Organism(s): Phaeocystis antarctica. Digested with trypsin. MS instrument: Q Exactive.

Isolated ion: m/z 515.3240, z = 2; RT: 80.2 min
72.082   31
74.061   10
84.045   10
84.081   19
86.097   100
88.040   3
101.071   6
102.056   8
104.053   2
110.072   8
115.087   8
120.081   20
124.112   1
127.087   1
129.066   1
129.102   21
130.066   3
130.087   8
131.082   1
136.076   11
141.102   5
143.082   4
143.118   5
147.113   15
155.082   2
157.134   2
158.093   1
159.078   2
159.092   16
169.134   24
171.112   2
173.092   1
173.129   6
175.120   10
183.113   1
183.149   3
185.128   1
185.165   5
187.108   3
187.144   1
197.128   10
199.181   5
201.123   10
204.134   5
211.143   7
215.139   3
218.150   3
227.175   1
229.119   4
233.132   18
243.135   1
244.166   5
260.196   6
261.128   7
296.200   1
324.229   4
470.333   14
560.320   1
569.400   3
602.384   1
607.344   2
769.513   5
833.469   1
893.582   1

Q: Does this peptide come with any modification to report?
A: Yes. Modification entry: oxidation on M1.

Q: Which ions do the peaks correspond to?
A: 147.113 y1 +K; 260.196 y2 +L; 470.333 y4 +PL; 569.400 y5 +V; 769.513 y7 +SI; 261.128 b2 +M[+15.9949]L; 560.320 b5 +SIV; 129.102 y1-H2O; 130.087 y1-NH3; 197.128 b2-CH4SO; 233.132 a2; 173.129 int LS-CO; 183.113 int LS-H2O; 183.149 int PL-CO; 199.181 int LL-CO; 201.123 int LS; 211.143 int PL; 227.175 int LL; 324.229 int PLL; 72.082 V immonium; 84.081 K-NH3 immonium; 86.097 L/I immonium; 104.053 M immonium

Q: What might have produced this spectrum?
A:
1) M[+15.9949]LSIVPLLK: 99%

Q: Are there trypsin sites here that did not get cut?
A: Count: 0.